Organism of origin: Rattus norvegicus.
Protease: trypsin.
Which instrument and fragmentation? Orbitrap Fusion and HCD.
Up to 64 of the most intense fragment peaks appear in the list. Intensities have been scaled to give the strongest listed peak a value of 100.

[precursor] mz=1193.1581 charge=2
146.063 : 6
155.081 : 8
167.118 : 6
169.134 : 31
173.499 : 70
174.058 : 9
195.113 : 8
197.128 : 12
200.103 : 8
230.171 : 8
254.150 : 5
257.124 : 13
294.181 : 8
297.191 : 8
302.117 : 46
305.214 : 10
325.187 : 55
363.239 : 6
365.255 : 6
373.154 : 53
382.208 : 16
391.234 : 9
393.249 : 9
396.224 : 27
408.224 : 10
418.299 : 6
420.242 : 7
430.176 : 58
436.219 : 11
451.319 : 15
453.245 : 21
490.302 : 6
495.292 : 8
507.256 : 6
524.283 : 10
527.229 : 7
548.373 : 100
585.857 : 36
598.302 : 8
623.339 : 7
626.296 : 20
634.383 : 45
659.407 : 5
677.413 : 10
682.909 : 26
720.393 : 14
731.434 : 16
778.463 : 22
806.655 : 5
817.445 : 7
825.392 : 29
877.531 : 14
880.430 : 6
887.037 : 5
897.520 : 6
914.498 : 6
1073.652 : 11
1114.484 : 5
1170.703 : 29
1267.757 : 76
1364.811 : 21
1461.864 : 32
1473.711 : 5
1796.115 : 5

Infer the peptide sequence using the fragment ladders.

A precursor at m/z 1193.1581 with charge 2+ means a neutral mass of 2384.302 Da.

Beginning at water plus a proton (19.018), read the y ions from the C-terminus:
y1 451.319: +432.301 = K(+304.21)
y2 548.373: +97.054 = P
y3 677.413: +129.040 = E
y4 778.463: +101.050 = T
y5 877.531: +99.068 = V
y7 1073.652: +196.121 = a gap consistent with P + V
y8 1170.703: +97.051 = P
y9 1267.757: +97.054 = P
y10 1364.811: +97.054 = P
y11 1461.864: +97.053 = P
Taking the last y ion from MH+ leaves 923.44 = an unresolved gap

Start at 1.007 (a proton) and follow the b series from the N-terminus:
b1 174.058: +173.051 = M with the terminal +42.01
b2 302.117: +128.059 = Q
b3 373.154: +71.037 = A
b4 430.176: +57.022 = G
b5 527.229: +97.053 = P
b6 626.296: +99.067 = V
b8 825.392: +199.096 = a gap consistent with A + Q

Across the two ladders, b 825.392 to the complement of y 1461.864: 99.06 = V

What the steps support is [Acetyl]-MQAGPV[199.096]VPPPP[196.121]VTEPK[TMTpro]; they leave the rest open.

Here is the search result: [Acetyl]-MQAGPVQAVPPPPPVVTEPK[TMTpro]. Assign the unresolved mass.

- QA: calculated 199.096, observed 199.096
- PV: calculated 196.121, observed 196.121
Total: 2384.310 Da calculated, 2384.302 Da from the precursor.

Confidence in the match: 0.99
Peak identities:
| m/z | ion |
|---|---|
| 146.063 | a1 |
| 155.081 | internal GP |
| 167.118 | internal PP-CO |
| 169.134 | internal PV-CO |
| 174.058 | b1 |
| 195.113 | internal PP |
| 197.128 | internal PV |
| 200.103 | internal QA |
| 254.150 | internal GPV |
| 257.124 | internal QAG |
| 294.181 | internal VPP |
| 302.117 | b2 |
| 305.214 | intact tag |
| 325.187 | internal PVQ |
| 373.154 | b3 |
| 382.208 | internal GPVQ |
| 391.234 | internal VPPP |
| 393.249 | internal PPVV |
| 396.224 | internal PVQA |
| 430.176 | b4 |
| 451.319 | y1 |
| 490.302 | internal PPPVV |
| 495.292 | internal PVQAV |
| 527.229 | b5 |
| 548.373 | y2 |
| 598.302 | a6 |
| 623.339 | internal PPVVTE |
| 626.296 | b6 |
| 659.407 | y3-H2O |
| 677.413 | y3 |
| 682.909 | y10^2 |
| 731.434 | y11^2 |
| 778.463 | y4 |
| 825.392 | b8 |
| 877.531 | y5 |
| 1073.652 | y7 |
| 1170.703 | y8 |
| 1267.757 | y9 |
| 1364.811 | y10 |
| 1461.864 | y11 |